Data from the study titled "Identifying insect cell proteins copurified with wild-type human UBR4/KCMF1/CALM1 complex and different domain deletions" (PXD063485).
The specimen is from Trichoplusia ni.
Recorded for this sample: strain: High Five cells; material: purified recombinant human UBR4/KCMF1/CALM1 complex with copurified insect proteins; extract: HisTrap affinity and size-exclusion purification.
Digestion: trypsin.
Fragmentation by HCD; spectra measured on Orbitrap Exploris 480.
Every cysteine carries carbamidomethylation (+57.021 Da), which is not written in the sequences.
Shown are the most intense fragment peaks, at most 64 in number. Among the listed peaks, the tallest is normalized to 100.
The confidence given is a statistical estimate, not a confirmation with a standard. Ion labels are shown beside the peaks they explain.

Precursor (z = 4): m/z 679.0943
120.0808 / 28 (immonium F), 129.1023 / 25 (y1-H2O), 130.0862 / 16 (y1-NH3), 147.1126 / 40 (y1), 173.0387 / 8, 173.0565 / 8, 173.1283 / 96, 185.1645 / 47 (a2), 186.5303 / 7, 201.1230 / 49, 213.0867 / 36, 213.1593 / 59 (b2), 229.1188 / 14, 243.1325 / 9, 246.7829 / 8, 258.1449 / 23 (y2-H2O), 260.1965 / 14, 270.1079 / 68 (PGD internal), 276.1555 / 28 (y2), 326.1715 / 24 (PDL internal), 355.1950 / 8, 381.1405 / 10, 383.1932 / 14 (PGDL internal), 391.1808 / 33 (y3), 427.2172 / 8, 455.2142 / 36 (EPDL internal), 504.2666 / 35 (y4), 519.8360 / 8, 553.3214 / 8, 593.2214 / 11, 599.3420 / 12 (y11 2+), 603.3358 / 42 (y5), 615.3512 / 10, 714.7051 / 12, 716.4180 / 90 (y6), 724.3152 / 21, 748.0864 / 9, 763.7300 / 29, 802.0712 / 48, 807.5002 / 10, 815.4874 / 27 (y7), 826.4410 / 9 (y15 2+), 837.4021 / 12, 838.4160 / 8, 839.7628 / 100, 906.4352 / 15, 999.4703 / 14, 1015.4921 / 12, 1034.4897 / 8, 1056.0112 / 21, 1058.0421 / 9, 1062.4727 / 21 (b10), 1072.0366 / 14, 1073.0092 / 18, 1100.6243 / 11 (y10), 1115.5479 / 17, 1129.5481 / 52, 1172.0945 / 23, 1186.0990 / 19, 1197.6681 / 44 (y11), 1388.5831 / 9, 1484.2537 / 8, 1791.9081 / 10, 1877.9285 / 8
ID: IVFSGEGDQEPDLEPGDLVLVLDEK (confidence 90%)
PTMs: none; Formula: C120H189N27O44; Calculated monoisotopic mass: 2712.3382 Da; Precursor mass error: +3.7 ppm; Share of listed intensity explained: 47%; Backbone bonds with an ion: 11 of 24; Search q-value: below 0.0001; Organism: Trichoplusia ni; Neutral mass: 2712.348 Da; Residues whose order the peaks leave open: I1-V2, F3-E10, P11-E14, G16-L18